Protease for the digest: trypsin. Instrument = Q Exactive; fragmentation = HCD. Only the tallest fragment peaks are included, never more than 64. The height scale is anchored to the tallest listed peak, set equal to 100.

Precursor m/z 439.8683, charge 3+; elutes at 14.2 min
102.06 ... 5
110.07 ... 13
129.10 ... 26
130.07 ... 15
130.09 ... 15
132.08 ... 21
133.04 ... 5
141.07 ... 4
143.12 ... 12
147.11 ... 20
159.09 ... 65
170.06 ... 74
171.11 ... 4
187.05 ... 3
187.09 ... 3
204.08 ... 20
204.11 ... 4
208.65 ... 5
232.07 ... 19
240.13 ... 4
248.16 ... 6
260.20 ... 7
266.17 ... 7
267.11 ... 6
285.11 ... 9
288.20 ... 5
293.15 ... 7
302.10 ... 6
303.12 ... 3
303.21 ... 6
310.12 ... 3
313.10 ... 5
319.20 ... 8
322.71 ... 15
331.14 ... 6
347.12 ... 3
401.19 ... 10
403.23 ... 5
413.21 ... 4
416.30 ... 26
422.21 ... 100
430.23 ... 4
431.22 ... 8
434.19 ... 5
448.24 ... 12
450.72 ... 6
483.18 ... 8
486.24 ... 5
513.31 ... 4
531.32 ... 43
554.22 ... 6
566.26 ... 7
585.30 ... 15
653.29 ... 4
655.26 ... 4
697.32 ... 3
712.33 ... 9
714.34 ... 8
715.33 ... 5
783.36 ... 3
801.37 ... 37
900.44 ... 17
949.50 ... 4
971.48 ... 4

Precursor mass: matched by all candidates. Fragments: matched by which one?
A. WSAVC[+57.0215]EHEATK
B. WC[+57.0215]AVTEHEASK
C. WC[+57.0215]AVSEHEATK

Final answer: C, WC[+57.0215]AVSEHEATK.

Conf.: 99%
Labelled peaks: imm. W 159.09, y7 801.37, y1-H2O 129.10, y1 147.11, y8 900.44, y5 585.30, y1-NH3 130.09, imm. H 110.07, y4 448.24, y7++ 401.19, y6 714.34, internal-SEHE 483.18, y3 319.20, y5++ 293.15, y10++ 566.26, internal-C[+57.0215]AV 331.14, y2 248.16, y8++ 450.72, y9++ 486.24, imm. C(cam) 133.04, precursor-NH3+++ 434.19, imm. E 102.06, y9 971.48, y4-H2O 430.23, y6-NH3 697.32, y7-H2O 783.36, b2 347.12